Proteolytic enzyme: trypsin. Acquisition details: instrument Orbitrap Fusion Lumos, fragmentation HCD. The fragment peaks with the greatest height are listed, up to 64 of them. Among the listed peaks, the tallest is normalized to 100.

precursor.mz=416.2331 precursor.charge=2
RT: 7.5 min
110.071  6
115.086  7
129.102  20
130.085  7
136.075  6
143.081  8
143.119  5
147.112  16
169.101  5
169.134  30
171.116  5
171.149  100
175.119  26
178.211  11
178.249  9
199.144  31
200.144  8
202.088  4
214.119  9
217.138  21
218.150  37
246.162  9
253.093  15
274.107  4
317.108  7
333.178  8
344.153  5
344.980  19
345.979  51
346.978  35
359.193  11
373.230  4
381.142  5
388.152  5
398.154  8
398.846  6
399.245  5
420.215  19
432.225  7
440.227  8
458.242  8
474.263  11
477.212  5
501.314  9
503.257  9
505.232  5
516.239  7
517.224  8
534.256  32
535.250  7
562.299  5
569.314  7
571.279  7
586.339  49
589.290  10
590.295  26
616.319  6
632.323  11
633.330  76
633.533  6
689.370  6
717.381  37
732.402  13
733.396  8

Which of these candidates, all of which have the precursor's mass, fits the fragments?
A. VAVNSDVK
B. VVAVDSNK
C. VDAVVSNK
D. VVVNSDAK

D - VVVNSDAK.

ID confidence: 0.99
Interpreted peaks: 171.149 a2 | 633.330 y6 | 218.150 y2 | 534.256 y5 | 199.144 b2 | 129.102 y1-18 | 420.215 y4 | 147.112 y1 | 732.402 y7 | 517.224 y5-17 | 333.178 y3 | 516.239 y5-18 | 130.085 y1-17 | 388.152 int. NSDA | 274.107 int. SDA